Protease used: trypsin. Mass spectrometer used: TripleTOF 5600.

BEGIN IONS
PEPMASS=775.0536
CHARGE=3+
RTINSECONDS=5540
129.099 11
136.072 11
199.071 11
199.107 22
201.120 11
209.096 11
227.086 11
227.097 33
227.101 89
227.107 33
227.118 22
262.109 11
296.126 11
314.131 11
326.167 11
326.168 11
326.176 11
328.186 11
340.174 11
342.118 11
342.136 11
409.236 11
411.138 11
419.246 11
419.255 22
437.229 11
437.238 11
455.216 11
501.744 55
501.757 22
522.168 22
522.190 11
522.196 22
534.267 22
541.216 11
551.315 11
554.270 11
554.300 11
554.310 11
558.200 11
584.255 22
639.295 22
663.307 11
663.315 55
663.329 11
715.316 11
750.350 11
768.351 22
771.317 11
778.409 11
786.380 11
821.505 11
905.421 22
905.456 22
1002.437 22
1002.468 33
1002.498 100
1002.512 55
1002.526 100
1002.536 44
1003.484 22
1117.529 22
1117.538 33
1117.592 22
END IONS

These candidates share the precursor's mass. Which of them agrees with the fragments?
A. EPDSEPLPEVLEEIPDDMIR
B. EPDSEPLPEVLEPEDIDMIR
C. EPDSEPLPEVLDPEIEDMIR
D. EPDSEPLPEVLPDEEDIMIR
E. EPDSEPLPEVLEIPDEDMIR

Candidate C.

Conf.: 0.99
Ion assignments:
mz,ion
419.25,y3
534.27,y4
663.32,y5
905.46,y7
1002.50,y8
501.74,y8(2+)
1117.53,y9
227.10,b2
342.14,b3
558.20,b5
768.35,b7
209.10,b2-H2O
199.11,a2
314.13,a3
328.19,internal-VLD
437.24,internal-EPLP
455.22,internal-LDPE